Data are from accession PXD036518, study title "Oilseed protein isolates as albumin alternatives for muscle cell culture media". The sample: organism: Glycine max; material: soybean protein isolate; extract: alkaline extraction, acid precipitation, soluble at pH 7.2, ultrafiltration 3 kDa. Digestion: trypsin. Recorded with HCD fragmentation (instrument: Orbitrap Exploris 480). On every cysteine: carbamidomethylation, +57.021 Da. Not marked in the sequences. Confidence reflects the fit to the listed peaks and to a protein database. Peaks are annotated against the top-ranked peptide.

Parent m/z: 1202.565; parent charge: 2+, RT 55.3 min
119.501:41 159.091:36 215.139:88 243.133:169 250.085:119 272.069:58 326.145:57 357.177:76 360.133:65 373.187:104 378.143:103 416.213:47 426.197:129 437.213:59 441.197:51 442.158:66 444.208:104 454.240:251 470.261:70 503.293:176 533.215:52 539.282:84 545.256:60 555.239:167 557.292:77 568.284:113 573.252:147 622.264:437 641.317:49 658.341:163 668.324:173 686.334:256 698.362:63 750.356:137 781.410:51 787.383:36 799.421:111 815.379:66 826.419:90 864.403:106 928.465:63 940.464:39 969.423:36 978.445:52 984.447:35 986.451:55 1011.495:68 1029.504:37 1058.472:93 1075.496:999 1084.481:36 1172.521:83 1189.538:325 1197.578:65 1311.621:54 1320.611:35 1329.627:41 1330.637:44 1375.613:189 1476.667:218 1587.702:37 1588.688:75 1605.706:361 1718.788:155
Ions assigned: {"159.091": "imm W", "215.139": "a2", "243.133": "b2", "250.085": "y2", "326.145": "internal NPN", "357.177": "internal EGGL", "360.133": "y3-H2O", "373.187": "internal PFQ", "378.143": "y3", "441.197": "b4-H2O", "454.240": "internal PNNK", "533.215": "internal PFQC", "545.256": "a6", "555.239": "b6-H2O", "573.252": "b6", "622.264": "y5", "658.341": "a7", "668.324": "b7-H2O", "686.334": "b7", "698.362": "internal PNNKPF", "750.356": "y6", "781.410": "b8-H2O", "799.421": "b8", "864.403": "y7", "928.465": "b9", "940.464": "b17++", "978.445": "y8", "1011.495": "b10-H2O", "1029.504": "b10", "1058.472": "y9-NH3", "1075.496": "y9", "1172.521": "y10-NH3", "1189.538": "y10", "1197.578": "b11-H2O", "1311.621": "b12-H2O", "1329.627": "b12", "1330.637": "b12 M+1", "1375.613": "y11", "1476.667": "y12", "1587.702": "y13-H2O", "1588.688": "y13-NH3", "1605.706": "y13", "1718.788": "y14"}
Rank 1: IESEGGLIETWNPNNKPFQCA (confidence 98%)
Formula: C105H158N28O35S; Monoisotopic mass: 2403.1165 Da; Matched intensity: 81%; Bonds covered: 15 of 20; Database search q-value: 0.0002; Peptide ends: one end was not made by the enzyme; Residues the ladder does not order: I1-E2, S3-G6, C20-A21